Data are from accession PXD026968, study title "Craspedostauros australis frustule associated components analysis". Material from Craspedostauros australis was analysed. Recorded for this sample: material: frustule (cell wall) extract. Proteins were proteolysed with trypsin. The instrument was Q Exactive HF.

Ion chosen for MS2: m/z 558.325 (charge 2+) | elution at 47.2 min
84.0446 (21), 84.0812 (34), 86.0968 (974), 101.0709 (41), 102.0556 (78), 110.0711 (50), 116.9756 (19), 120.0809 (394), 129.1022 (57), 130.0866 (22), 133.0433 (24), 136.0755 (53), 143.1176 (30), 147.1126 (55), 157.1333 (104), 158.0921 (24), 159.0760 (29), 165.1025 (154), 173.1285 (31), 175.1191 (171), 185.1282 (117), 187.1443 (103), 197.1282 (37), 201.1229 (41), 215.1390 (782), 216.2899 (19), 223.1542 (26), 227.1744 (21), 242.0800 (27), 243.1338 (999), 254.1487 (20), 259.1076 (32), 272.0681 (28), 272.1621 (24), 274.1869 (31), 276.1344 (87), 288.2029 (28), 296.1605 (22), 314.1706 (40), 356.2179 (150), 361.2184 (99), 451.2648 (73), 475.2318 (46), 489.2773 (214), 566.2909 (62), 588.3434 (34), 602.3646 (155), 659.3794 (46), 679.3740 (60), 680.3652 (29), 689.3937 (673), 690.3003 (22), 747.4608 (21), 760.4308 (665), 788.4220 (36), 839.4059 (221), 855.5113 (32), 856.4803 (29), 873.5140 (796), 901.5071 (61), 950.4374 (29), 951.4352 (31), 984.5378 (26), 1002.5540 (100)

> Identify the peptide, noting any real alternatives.
1. LELASLQSVR (confidence 99%)

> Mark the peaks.
175.1191 y1+ | 274.1869 y2+ | 361.2184 y3+ | 489.2773 y4+ | 602.3646 y5+ | 689.3937 y6+ | 760.4308 y7+ | 873.5140 y8+ | 1002.5540 y9+ | 243.1338 b2+ | 356.2179 b3+ | 158.0921 y1-NH3+ | 855.5113 y8-H2O+ | 856.4803 y8-NH3+ | 984.5378 y9-H2O+ | 215.1390 a2+ | 157.1333 internal LA-CO | 159.0760 internal AS | 173.1285 internal SL-CO | 185.1282 internal LA | 201.1229 internal SL | 254.1487 internal LAS-H2O | 272.1621 internal LAS | 296.1605 internal ELA-H2O | 314.1706 internal ELA | 84.0446 Imm-E-H2O | 86.0968 Imm-L/I | 101.0709 Imm-Q | 102.0556 Imm-E

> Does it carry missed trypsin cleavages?
There are none.